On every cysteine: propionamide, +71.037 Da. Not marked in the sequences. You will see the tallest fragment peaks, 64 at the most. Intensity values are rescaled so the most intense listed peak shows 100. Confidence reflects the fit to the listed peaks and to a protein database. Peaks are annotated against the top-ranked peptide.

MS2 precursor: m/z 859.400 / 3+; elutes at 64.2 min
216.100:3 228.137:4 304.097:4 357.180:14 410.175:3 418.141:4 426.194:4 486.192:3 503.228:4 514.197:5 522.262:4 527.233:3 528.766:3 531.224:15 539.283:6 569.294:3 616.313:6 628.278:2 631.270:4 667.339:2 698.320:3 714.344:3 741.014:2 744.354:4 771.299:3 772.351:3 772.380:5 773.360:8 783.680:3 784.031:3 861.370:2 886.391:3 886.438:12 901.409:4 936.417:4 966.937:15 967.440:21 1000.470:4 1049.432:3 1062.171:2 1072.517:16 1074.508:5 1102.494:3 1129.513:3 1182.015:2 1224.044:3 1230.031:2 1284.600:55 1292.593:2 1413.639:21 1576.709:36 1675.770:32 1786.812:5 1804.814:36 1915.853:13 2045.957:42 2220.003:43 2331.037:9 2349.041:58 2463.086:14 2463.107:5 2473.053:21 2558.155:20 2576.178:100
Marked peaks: 886.438 [y8] | 1072.517 [y9] | 1284.600 [y11] | 1413.639 [y12] | 1576.709 [y13] | 1675.770 [y14] | 1804.814 [y15] | 966.937 [y16 2+] | 2045.957 [y17] | 2220.003 [y18] | 2349.041 [y19] | 2463.086 [y20] | 228.137 [b2] | 357.180 [b3] | 531.224 [b4] | 901.409 [b7] | 1000.470 [b8] | 1292.593 [b10] | 698.320 [y12-H2O 2+] | 1786.812 [y15-H2O] | 1915.853 [y16-NH3] | 2331.037 [y19-H2O] | 514.197 [b4-NH3] | 503.228 [a4] | 2576.178 [prec] | 304.097 [int(EC)] | 418.141 [int(NEC)] | 967.440 [y16 2+ M+1]
Top candidate: LNECLQEVYEPDWPGRDEANK
Probability: 99%
Modified residues: only the fixed ones
Monoisotopic mass: 2575.1649 Da
Intensity explained: 79%
Bond coverage: 12 of 20
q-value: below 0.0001
Organism: Homo sapiens
Measured neutral mass: 2575.178 Da
Residues whose order the peaks leave open: P11-D12, P14-K21

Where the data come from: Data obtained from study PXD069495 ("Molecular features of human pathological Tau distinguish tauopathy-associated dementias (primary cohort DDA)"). Species sampled: Homo sapiens. Sample conditions: material: cerebral cortex; clinical group: Alzheimer disease; extract: sarkosyl-insoluble fraction. The digesting enzyme was trypsin. The spectra were recorded on timsTOF Pro.